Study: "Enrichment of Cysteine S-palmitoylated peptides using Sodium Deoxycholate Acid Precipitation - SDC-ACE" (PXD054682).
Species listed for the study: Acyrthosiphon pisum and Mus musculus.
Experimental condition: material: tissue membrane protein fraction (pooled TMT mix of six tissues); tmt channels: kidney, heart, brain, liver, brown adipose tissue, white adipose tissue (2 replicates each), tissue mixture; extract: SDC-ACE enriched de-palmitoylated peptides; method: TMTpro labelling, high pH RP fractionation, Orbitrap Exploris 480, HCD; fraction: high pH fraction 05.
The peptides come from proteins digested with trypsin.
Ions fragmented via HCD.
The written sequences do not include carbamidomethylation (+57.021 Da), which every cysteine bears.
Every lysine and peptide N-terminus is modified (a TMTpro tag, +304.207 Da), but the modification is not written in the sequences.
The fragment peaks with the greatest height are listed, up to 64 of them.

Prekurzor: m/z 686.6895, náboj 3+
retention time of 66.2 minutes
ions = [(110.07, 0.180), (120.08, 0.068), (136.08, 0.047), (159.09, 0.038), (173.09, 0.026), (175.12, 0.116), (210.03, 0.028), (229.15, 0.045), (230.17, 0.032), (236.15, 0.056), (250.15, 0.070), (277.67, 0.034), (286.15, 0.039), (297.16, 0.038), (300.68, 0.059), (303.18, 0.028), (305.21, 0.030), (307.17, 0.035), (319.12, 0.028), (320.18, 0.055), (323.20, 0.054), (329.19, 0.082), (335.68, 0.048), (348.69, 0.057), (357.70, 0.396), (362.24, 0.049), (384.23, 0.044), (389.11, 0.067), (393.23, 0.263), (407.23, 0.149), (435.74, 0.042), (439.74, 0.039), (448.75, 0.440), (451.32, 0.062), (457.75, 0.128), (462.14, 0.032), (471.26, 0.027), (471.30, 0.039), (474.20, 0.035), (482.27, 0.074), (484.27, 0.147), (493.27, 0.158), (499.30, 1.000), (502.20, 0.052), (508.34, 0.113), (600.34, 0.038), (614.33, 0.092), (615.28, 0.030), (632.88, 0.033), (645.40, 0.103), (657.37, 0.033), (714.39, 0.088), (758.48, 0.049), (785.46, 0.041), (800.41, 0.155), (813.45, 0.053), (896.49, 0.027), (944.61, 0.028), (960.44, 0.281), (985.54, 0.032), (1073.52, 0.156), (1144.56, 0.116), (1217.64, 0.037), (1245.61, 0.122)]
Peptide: GHTGGVTALCWDPVQR
Confidence: 99%
Runners-up: none
Modified residues: only the fixed ones
Molecular formula: C83[13C]7H141N25[15N]2O26S
Mass error: +1.4 ppm
Explained intensity: 75%
Backbone bonds with an ion: 13 of 15
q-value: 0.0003
Source protein: WD repeat and FYVE domain-containing protein 2 (Wdfy2, Q8BUB4)
Residues: 197-212
Species: Mus musculus
Fragment matches: 175.12 [y1+]; 303.18 [y2+]; 614.33 [y5+]; 800.41 [y6+]; 960.44 [y7+]; 1073.52 [y8+]; 1144.56 [y9+]; 1245.61 [y10+]; 362.24 [b1+]; 499.30 [b2+]; 250.15 [b2++]; 600.34 [b3+]; 300.68 [b3++]; 657.37 [b4+]; 329.19 [b4++]; 714.39 [b5+]; 357.70 [b5++]; 813.45 [b6+]; 407.23 [b6++]; 457.75 [b7++]; 985.54 [b8+]; 493.27 [b8++]; 286.15 [y2-NH3+]; 482.27 [y4-NH3+]; 320.18 [b4-H2O++]; 348.69 [b5-H2O++]; 896.49 [b7-H2O+]; 448.75 [b7-H2O++]; 484.27 [b8-H2O++]; 471.30 [a2+]; 785.46 [a6+]; 173.09 [internal TA]; 462.14 [internal CWD]; 110.07 [imm(H)]; 159.09 [imm(W)]; 305.21 [tag ion]